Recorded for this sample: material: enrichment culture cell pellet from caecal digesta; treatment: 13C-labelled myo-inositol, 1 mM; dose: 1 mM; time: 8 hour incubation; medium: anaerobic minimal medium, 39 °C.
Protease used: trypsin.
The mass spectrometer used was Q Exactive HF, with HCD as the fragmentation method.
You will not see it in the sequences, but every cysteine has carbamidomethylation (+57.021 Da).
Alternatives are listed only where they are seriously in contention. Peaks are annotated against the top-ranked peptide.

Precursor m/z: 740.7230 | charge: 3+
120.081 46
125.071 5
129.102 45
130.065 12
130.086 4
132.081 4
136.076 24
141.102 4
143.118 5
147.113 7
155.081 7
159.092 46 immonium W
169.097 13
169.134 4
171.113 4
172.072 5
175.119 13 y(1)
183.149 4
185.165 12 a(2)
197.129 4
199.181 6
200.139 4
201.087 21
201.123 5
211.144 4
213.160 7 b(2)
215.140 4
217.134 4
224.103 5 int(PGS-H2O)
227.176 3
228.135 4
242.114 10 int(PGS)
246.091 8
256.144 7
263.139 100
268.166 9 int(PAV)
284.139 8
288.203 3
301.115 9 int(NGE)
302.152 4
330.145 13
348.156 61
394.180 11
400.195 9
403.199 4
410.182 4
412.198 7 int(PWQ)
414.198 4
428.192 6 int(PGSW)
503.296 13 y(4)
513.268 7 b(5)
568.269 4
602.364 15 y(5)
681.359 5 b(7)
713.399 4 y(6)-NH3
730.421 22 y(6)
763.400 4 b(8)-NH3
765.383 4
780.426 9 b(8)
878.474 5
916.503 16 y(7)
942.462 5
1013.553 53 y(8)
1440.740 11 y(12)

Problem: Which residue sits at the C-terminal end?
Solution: That is arginine (R).

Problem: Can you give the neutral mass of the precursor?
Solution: In daltons, 2219.147, from (m/z − 1.00728) × 3.

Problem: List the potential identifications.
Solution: IVNGEPAVPGSWPWQVSLQR
Match confidence: 0.98
Other candidates: none close

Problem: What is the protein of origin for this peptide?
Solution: chymotrypsin (LOC121106428, H9KYN7), residues 40 to 59.

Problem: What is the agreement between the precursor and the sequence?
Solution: The theoretical m/z is 740.7235, which gives an error of -0.7 ppm.